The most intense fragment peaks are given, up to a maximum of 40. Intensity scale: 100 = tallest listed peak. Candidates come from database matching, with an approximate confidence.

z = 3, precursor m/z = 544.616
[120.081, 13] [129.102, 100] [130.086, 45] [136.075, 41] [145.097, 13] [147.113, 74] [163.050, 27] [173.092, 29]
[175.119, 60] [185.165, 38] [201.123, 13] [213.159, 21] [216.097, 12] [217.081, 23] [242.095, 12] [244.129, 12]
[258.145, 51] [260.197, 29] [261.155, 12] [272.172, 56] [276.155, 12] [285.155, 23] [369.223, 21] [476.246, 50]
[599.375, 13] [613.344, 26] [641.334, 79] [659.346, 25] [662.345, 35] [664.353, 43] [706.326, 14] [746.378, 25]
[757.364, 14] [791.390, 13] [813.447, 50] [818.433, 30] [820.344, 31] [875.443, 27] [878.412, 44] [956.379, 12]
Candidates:
1. LRENQLSESVSQNK - confident
Chemical formula: C66H114N22O26; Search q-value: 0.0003; Protein match: RUN domain-containing protein 3B (Rundc3b, Q6PDC0); Stretches of unproven order: L1-Q5, S9-V10, S11-Q12
Annotated peaks:
147.113  y1
261.155  y2
476.246  y4
662.345  y6
791.390  y7
878.412  y8
641.334  b5
129.102  y1-18
130.086  y1-17
244.129  y2-17
613.344  a5

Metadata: The analysed material came from Mus musculus. Recorded for this sample: material: whole brain lysate immunoprecipitate; treatment: anti-Gαo IP, GTPγS; dose: 100 µM nucleotide; extract: gel plug in-gel tryptic digest. Protease for the digest: trypsin. How were the spectra acquired? On Q Exactive Plus, using HCD.